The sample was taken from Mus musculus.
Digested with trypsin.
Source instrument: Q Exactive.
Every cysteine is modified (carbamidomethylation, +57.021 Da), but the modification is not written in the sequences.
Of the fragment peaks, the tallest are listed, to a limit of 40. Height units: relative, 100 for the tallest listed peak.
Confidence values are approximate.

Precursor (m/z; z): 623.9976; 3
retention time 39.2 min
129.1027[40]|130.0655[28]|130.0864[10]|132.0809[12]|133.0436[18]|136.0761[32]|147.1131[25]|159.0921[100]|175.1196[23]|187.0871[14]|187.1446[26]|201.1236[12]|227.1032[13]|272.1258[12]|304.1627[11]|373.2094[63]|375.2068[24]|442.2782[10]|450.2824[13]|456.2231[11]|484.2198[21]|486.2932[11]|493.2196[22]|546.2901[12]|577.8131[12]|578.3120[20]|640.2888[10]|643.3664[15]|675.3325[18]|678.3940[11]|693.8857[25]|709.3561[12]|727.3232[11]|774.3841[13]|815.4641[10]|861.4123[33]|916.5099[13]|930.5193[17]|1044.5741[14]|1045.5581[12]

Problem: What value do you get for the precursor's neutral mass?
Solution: From (m/z − 1.00728) × 3 we get 1868.971 Da.

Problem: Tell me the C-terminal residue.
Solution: That is lysine (K).

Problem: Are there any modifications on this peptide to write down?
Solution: Yes, record cyclisation to pyroglutamate on the N-terminus.

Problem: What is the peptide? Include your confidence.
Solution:
1. [-17.0265]-QSVWTLQQTSNKLPEK: 99%

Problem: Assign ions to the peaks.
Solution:
129.1027 y1-H2O
130.0864 y1-NH3
147.1131 y1
159.0921 imm(W)
227.1032 int(PE)
373.2094 y3
456.2231 a4
484.2198 b4
486.2932 y4
577.8131 y10-H2O^2
643.3664 y11^2
693.8857 y12^2
815.4641 y7
916.5099 y8
1044.5741 y9

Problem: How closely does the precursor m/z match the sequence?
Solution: Calculated m/z 623.9950 implies an error of +4.1 ppm.